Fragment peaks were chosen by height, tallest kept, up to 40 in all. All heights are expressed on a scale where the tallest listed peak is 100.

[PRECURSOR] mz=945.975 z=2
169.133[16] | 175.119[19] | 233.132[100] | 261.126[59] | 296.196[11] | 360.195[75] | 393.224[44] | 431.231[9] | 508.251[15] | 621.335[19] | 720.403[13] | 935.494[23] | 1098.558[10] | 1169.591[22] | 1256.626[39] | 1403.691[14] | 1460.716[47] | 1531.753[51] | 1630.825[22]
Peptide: M(+15.99)IVAGFSAYSQVLDFAR, confident, 99%
PTMs: oxidation on M1
Calculated mass: 1889.9346 Da
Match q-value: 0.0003
Order not shown by the fragments: M1-I2, S10-Q11, F15-A16
Peaks accounted for: 233.13 -> a2+, 360.20 -> b3+, 261.13 -> b2+, 1531.75 -> y14+, 1460.72 -> y13+, 393.22 -> y3+, 1256.63 -> y11+, 935.49 -> y8+, 1169.59 -> y10+, 1630.83 -> y15+, 621.34 -> y5+, 175.12 -> y1+, 508.25 -> y4+, 1403.69 -> y12+, 720.40 -> y6+, 296.20 -> b3-CH4SO+, 1098.56 -> y9+, 431.23 -> b4+

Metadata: Experimental condition: material: biological traces on historical clothing; extract: SDS-PAGE single band, trypsin digest. Digestion of the proteins employed trypsin. Instrument = Orbitrap Astral.